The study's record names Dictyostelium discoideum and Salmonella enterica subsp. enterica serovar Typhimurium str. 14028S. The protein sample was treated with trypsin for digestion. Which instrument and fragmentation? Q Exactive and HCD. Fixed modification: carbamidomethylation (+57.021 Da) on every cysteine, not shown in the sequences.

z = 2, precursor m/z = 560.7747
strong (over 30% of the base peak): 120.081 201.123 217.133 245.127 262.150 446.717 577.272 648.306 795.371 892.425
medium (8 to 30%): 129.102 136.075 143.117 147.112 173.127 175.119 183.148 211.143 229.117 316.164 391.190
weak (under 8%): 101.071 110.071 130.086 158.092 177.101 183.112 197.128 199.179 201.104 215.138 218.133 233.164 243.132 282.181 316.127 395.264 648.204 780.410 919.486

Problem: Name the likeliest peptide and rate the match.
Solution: DLPFAWESR, 99%

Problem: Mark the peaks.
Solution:
imm. F 120.08
y1-NH3+ 158.09
y1+ 175.12
LP-CO internal 183.15
a2+ 201.12
LP internal 211.14
b2+ 229.12
y2-NH3+ 245.13
y2+ 262.15
WE internal 316.13
PFA internal 316.16
y3+ 391.19
y7++ 446.72
y4+ 577.27
y5+ 648.31
y6+ 795.37
y7+ 892.43

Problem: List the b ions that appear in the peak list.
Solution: b2.